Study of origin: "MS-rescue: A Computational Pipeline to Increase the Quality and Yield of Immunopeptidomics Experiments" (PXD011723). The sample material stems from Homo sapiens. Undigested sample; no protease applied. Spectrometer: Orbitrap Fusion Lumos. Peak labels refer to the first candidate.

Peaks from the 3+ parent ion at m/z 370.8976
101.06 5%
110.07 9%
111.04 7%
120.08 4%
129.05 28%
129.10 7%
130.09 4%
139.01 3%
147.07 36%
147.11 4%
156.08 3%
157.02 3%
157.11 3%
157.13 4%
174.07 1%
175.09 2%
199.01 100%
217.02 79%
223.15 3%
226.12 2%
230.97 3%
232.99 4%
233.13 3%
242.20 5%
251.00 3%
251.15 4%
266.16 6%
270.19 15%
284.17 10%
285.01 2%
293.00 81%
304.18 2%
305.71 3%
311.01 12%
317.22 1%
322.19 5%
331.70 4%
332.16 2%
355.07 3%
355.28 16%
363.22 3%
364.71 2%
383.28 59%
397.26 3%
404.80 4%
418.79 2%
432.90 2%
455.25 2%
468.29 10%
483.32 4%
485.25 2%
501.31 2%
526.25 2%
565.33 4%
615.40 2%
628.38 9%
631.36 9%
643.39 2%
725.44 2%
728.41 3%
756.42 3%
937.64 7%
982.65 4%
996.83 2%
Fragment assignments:
  110.07 Imm-H
  129.10 y(1)-H2O
  130.09 y(1)-NH3
  147.11 y(1)
  242.20 a(2)
  266.16 y(2)-H2O
  270.19 b(2)
  284.17 y(2)
  322.19 internal-ALH
  332.16 internal-PYA
  355.28 a(3)
  364.71 y(6)²⁺
  383.28 b(3)
  397.26 y(3)
  468.29 y(4)
  485.25 internal-YALH
  615.40 a(5)
  631.36 y(5)
  643.39 b(5)
  728.41 y(6)
Assignment: RLLPYALHK 0.99
PTMs: none
Elemental formula: C53H87N15O11
Calculated monoisotopic mass: 1109.6709 Da
Share of listed intensity explained: 28%
Backbone bonds with an ion: 7 of 8
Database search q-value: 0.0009
Measured neutral mass: 1109.671 Da
Order not fixed by the main ion series: R1-L2